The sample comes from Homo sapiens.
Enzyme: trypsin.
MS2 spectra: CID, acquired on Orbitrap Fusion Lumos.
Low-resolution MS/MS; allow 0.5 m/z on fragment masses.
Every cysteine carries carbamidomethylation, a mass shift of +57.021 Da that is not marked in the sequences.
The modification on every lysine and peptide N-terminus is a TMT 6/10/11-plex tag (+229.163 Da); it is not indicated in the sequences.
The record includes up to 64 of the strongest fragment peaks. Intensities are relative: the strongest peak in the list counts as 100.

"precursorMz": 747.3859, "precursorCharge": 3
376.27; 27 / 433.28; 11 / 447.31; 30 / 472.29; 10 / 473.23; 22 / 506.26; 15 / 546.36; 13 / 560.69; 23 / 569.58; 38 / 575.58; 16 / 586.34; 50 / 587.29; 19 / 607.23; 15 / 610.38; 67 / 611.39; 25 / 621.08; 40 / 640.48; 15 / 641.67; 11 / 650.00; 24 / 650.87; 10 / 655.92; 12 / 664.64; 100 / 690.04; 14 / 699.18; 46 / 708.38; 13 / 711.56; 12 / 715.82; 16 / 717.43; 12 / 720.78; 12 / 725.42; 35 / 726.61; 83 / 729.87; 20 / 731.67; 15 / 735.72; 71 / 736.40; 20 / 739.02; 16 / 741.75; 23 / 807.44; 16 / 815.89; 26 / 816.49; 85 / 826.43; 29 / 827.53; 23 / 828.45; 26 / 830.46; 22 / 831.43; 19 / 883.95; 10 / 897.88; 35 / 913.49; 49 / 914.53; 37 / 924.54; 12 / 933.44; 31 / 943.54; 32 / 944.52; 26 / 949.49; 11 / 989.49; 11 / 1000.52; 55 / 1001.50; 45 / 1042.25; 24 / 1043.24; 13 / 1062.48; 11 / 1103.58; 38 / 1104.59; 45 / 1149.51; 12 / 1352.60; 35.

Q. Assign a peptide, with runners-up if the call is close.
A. NEIPFLCHSSTDYAK, 0.99

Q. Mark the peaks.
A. 376.27: y1; 447.31: y2; 610.38: y3; 725.42: y4; 826.43: y5; 913.49: y6; 1000.52: y7; 569.58: y8++; 433.28: y9+++; 473.23: b2; 586.34: b3; 830.46: b5; 943.54: b6; 1103.58: b7; 621.08: b8++; 664.64: b9++; 815.89: b12++; 897.88: b13++; 933.44: b14++; 640.48: y9-H2O++; 587.29: b3 iso1; 611.39: y3 iso1; 914.53: y6 iso1; 1001.50: y7 iso1

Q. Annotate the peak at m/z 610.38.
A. The ion y3 gives the peak at m/z 610.38; it corresponds to the last 3 residues (YAK), charge 1+.

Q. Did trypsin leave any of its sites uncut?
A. Count: 0.

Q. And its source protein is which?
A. Soluble lamin-associated protein of 75 kDa (FAM169A, Q9Y6X4), residues 132 to 146.

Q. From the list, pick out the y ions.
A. y1, y2, y3, y4, y5, y6, y7, y8 and y9.